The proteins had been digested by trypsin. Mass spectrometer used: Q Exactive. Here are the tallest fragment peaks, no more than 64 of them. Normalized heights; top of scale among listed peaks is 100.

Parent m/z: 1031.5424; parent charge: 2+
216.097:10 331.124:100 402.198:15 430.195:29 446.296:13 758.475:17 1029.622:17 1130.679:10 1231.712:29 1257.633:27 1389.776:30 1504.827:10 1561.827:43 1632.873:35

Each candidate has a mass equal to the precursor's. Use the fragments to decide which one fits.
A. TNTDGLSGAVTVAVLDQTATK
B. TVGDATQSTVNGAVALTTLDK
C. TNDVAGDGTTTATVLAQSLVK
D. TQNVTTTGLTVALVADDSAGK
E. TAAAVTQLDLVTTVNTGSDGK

Candidate C. Count the b and y ions that match: 1 for A, 1 for B, 12 for C, 0 for D and 0 for E.

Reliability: secure
Annotated peaks:
* 216.097 = b2
* 331.124 = b3
* 402.198 = a4
* 430.195 = b4
* 446.296 = y4
* 758.475 = y7
* 1029.622 = y10
* 1130.679 = y11
* 1231.712 = y12
* 1389.776 = y14
* 1504.827 = y15
* 1561.827 = y16
* 1632.873 = y17